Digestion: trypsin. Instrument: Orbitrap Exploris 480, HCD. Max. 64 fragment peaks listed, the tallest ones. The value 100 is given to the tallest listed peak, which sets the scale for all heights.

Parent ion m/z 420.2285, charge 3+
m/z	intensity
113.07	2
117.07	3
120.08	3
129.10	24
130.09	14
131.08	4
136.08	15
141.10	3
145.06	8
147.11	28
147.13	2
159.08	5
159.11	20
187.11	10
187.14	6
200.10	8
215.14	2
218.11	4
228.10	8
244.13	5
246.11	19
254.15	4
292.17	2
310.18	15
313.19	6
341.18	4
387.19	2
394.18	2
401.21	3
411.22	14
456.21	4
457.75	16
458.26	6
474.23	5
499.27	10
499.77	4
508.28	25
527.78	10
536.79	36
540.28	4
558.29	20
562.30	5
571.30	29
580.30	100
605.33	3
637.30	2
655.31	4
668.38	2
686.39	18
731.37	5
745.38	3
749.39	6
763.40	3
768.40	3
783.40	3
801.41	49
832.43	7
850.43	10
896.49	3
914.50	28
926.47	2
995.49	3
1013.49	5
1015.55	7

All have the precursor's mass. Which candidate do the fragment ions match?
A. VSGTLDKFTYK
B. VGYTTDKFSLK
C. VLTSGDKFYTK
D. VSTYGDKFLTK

A = VSGTLDKFTYK. The counts of b and y ions that match are 16 for A, 2 for B, 8 for C and 4 for D.

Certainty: 99%
Peaks accounted for:
int(SG-CO): 117.07
imm(F): 120.08
y1-H2O: 129.10
y1-NH3: 130.09
int(GT-CO): 131.08
imm(Y): 136.08
int(SG): 145.06
y1: 147.11
int(GT): 159.08
a2: 159.11
b2: 187.11
int(TL-CO): 187.14
int(TL): 215.14
int(SGT-H2O): 228.10
b3: 244.13
int(SGT): 246.11
y2-H2O: 292.17
y2: 310.18
int(GTLD): 387.19
y6++: 401.21
y3: 411.22
y7++: 457.75
b5: 458.26
y8-H2O++: 499.27
y8++: 508.28
y9-H2O++: 527.78
y9++: 536.79
y4-H2O: 540.28
y4: 558.29
y10-H2O++: 571.30
y10++: 580.30
y5-H2O: 668.38
y5: 686.39
y6-H2O: 783.40
y6: 801.41
y7-H2O: 896.49
y7: 914.50
y8: 1015.55